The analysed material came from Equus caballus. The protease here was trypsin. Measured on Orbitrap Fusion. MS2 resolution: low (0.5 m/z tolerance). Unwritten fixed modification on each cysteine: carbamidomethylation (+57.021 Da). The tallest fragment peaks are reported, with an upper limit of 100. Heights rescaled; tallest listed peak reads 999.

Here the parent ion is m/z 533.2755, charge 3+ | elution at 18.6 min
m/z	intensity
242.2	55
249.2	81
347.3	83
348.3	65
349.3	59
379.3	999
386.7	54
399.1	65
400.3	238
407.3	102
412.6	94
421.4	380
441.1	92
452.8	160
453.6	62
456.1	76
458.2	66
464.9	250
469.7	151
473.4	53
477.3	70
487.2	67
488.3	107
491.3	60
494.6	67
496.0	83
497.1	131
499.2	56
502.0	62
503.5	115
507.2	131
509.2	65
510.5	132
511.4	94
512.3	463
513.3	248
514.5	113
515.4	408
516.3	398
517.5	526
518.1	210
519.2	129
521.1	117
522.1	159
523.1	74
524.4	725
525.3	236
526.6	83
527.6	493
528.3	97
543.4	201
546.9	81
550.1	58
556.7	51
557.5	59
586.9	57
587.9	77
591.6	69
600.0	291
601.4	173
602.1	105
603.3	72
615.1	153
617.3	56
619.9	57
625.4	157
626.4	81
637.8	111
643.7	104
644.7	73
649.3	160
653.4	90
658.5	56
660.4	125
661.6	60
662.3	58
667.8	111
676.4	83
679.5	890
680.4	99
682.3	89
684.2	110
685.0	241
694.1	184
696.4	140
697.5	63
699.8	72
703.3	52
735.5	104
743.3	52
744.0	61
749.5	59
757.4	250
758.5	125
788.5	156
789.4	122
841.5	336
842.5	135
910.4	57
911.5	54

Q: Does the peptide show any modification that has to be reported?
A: Yes, record oxidation on M9.

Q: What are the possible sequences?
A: KLAHDEFPM[Oxidation]LPQR (99%)

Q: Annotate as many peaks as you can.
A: 242.2 b2; 379.3 y6++; 400.3 y3; 421.4 b7++; 452.8 y7++; 513.3 y4; 514.5 y4 13C; 517.5 y8++; 527.6 p-H2O+++; 543.4 b9++; 600.0 b10++; 660.4 y5; 661.6 y5 13C; 676.4 b6-H2O; 735.5 y12++; 757.4 y6; 758.5 y6 13C; 841.5 b7; 842.5 b7 13C

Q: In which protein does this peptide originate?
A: Spectrin alpha, erythrocytic 1 (SPTA1, F6ZK25), residues 1024 to 1036.